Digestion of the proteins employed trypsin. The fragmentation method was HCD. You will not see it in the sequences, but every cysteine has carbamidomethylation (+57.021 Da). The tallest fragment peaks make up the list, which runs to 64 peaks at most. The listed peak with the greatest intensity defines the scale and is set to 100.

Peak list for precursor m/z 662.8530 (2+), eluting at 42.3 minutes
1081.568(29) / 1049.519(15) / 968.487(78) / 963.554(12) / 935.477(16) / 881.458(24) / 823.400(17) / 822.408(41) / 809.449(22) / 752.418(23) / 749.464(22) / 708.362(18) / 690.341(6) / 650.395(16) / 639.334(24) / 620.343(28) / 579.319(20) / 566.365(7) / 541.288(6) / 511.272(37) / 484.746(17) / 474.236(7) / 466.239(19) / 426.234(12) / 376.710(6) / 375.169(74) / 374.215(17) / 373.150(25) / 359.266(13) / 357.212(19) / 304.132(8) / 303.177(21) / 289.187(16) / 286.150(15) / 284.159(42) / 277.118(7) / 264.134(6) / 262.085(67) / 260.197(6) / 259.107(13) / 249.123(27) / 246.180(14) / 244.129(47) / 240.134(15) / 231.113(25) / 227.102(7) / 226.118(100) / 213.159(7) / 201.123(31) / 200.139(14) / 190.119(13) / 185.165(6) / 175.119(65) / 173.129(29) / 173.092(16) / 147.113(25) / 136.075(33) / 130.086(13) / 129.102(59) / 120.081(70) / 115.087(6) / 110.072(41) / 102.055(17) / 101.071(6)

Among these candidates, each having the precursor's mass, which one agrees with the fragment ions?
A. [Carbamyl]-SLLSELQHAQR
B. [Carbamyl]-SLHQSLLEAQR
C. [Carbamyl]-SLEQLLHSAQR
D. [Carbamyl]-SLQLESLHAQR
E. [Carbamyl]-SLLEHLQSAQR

It's A: [Carbamyl]-SLLSELQHAQR. Matched fragment ions of the b and y series: 14 for A, 6 for B, 6 for C, 7 for D and 9 for E.

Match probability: 0.99
Interpreted peaks: imm Q = 101.07, imm E = 102.06, imm H = 110.07, y1 = 175.12, b2-H2O = 226.12, b2 = 244.13, y2-NH3 = 286.15, y2 = 303.18, b3 = 357.21, y3 = 374.22, y6^2 = 376.71, b4-H2O = 426.23, y8^2 = 484.75, y4 = 511.27, y9^2 = 541.29, y5 = 639.33, y6 = 752.42, y7 = 881.46, y8 = 968.49, y9 = 1081.57